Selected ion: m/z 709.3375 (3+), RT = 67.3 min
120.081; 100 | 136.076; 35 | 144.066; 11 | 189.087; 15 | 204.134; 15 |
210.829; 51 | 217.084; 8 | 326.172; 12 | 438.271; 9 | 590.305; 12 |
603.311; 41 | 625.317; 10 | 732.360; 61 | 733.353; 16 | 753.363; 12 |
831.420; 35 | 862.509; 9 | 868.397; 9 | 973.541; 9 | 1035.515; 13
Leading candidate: DTPLDGLEYSGFVEGNDIGK, 90%
Modified residues: none; Molecular formula: C93H140N22O35; Calculated monoisotopic mass: 2124.9851 Da; Error: +2.6 ppm; From protein: Phosphate acyltransferase (plsX, Q57DX5); Residues: 202-221; Protein's organism: Brucella abortus; Precursor neutral mass: 2124.991 Da
Interpreted peaks: y2 = 204.134, y6 = 603.311, y7 = 732.360, y8 = 831.420, y10 = 1035.515, b2 = 217.084, a2 = 189.087, internal PLD = 326.172, internal PLDGLE = 625.317, immonium F = 120.081, immonium Y = 136.076

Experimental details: The biological source of the sample is Brucella abortus. The sample: strain: 104-M; material: cells. enzyme=trypsin. The experiment used Q Exactive as its mass spectrometer.